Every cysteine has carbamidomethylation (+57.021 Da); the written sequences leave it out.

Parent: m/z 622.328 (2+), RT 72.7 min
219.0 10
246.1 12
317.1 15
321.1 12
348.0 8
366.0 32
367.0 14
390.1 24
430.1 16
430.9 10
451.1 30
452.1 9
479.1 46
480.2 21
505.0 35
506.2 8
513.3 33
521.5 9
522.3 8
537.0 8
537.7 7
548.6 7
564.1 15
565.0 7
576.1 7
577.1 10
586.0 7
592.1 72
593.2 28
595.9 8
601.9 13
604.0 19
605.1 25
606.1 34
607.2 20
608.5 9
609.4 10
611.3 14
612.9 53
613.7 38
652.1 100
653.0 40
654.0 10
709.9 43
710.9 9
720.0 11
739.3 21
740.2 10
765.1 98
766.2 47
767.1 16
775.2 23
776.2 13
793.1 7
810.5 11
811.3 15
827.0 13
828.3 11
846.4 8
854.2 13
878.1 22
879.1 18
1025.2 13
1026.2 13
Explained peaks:
m/z 219.0: b(2)
m/z 246.1: y(2)
m/z 348.0: b(3)-H2O
m/z 366.0: b(3)
m/z 390.1: y(4)
m/z 451.1: a(4)
m/z 479.1: b(4)
m/z 505.0: y(5)
m/z 506.2: y(5) iso1
m/z 513.3: y(9)^2+
m/z 548.6: y(10)^2+
m/z 564.1: a(5)
m/z 592.1: b(5)
m/z 593.2: b(5) iso1
m/z 612.9: parent-H2O^2+
m/z 652.1: y(6)
m/z 653.0: y(6) iso1
m/z 739.3: b(6)
m/z 740.2: b(6) iso1
m/z 765.1: y(7)
m/z 766.2: y(7) iso1
m/z 854.2: b(7)
What it could be:
1) FAFIIFDGSAR (prob. 99%)
Modified residues: none | Calculated monoisotopic mass: 1242.6397 Da | Intensity explained: 55% | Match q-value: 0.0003 | Order not shown by the fragments: G8-S9, A10-R11

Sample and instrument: Peptides were generated by digestion with trypsin. Fragmentation | CID. Low-resolution MS/MS; allow 0.5 m/z on fragment masses.